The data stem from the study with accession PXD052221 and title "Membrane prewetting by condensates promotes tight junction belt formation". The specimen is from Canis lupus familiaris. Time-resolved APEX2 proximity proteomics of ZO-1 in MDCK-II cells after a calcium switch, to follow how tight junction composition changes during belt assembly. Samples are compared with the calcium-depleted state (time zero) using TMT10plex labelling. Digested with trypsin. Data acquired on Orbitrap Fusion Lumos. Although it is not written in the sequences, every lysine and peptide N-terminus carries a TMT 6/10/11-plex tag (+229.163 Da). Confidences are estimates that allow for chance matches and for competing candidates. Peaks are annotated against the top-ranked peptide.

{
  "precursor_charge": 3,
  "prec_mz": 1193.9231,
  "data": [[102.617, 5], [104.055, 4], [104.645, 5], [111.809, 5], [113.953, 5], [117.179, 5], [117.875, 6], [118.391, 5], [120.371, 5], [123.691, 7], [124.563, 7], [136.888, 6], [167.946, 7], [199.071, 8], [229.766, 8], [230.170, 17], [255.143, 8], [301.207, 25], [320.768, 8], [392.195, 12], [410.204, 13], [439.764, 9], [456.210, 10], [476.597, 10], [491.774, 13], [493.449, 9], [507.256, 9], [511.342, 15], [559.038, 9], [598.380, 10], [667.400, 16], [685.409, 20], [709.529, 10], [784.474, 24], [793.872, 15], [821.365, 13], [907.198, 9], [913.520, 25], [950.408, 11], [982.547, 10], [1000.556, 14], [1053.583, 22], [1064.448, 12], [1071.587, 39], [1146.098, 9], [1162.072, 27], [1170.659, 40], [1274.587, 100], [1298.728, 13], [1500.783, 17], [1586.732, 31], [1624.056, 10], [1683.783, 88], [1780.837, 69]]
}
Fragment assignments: y7 = 821.365; y8 +E = 950.408; y9 +N = 1064.448; y11 +PL = 1274.587; y14 +PSQ = 1586.732; y14^2 = 793.872; y15 +P = 1683.783; y16 +P = 1780.837; b1 +A = 301.207; b3 +PI = 511.342; b4 +S = 598.380; b5 +S = 685.409; b6 +V = 784.474; b7 +E = 913.520; b8 +S = 1000.556; b9 +A = 1071.587; b10 +V = 1170.659; b11 +Q = 1298.728; b13 +SD = 1500.783; b5-H2O = 667.400; b8-H2O = 982.547; b9-H2O = 1053.583; internal-PPSQ = 410.204; internal-PPPSQ = 507.256; tag ion = 230.170
Ranking: {"APISSVESAVQSDTPTPPPSQPLNETAEEESR": 0.99}
Theoretical neutral mass: 3578.7427 Da; Mass error: +1.3 ppm; Intensity explained: 73%; From protein: Echinoderm microtubule-associated protein-like 4 (EML4, A0A8C0TUU9); Protein positions: 909-940; Precursor neutral mass: 3578.747 Da; Order taken from the database: P2-I3, S12-D13, T14-T16, P19-Q21, P22-L23, T26-R32